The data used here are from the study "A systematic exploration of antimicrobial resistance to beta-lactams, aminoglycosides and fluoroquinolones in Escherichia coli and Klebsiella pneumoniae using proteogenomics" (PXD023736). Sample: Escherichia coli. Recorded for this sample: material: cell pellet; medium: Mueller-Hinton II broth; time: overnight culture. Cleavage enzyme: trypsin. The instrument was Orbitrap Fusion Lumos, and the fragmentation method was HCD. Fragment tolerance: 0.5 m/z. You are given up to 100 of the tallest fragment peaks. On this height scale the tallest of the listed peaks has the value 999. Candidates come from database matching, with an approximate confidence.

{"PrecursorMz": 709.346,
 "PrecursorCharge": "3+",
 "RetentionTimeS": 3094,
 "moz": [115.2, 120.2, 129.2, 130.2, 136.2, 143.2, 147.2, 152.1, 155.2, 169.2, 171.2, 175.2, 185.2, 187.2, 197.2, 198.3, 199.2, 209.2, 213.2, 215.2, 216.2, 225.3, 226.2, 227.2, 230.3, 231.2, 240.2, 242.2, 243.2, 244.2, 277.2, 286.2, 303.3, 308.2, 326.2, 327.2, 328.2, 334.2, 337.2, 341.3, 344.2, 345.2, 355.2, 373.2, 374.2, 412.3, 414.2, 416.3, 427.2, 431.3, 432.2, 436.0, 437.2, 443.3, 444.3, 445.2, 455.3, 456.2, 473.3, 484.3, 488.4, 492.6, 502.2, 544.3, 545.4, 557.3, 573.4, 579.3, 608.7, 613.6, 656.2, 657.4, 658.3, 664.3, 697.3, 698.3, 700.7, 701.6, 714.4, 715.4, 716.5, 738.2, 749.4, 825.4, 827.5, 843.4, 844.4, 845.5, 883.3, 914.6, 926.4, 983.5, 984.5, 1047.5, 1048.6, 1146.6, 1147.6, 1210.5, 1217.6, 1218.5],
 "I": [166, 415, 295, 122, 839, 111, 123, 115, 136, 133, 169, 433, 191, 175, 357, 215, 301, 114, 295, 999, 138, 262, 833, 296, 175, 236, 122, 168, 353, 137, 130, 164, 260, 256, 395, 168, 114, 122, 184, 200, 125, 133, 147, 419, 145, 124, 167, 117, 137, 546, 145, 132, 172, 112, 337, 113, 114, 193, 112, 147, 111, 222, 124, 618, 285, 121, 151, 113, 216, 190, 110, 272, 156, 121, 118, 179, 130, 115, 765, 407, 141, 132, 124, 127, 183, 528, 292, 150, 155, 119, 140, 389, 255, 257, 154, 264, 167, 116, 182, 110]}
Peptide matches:
- EITEPQFAYGM(+15.99)EGLLQQR	almost certain, 99%
Formula: C93H144N24O31S
Monoisotopic mass: 2125.0150 Da
Matched intensity: 38%
Cleavages seen: 12 of 17
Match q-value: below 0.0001
From protein: Glycogen synthase (glgA, P0A6V0)
Organism: Escherichia coli
Labelled peaks:
ion	m/z
y1	175.2
y2	303.3
y3	431.3
y4	544.3
y5	657.4
y6	714.4
y7	843.4
y9	1047.5
y10	1210.5
b2	243.2
b3	344.2
b4	473.3
y3-NH3	414.2
b3-H2O	326.2
a2	215.2
y14^2+ or b7-H2O	827.5
imm(F)	120.2
imm(Y)	136.2
y3 isotope	432.2
y4 isotope	545.4
y6 isotope	715.4
y7 isotope	844.4
y9 isotope	1048.6